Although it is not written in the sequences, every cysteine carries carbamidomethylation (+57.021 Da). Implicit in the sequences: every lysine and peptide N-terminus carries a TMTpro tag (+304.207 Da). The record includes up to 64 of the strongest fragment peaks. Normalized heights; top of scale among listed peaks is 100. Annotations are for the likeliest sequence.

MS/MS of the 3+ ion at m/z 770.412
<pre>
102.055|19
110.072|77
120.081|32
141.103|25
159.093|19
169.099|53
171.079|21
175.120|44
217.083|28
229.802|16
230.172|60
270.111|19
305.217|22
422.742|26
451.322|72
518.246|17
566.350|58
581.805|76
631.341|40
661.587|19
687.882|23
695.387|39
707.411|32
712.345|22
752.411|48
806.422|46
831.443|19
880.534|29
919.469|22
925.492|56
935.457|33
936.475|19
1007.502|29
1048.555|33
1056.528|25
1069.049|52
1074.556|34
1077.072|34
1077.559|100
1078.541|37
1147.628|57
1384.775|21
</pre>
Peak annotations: imm E (102.055), y1 (175.120), whole tag (305.217), y4-NH3 (518.246), b7^2 (581.805), b8^2 (631.341), b9^2 (687.882), b10^2 (752.411), y7 (806.422), b12^2 (831.443), y8 (935.457), y9 (1048.555), y10 (1147.628)
Best match: VQREETDVLEASLCSLR, 90%
Modified residues: only the fixed ones
Explained intensity: 31%
Bonds covered: 6 of 16
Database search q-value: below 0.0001
Order not fixed by the main ion series: V1-D7, A11-S12, L13-L16

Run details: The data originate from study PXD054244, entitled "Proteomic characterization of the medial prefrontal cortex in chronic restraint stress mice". Source organism: Mus musculus. The sample: material: medial prefrontal cortex. Cleavage enzyme: trypsin. Spectra from Orbitrap Fusion Lumos.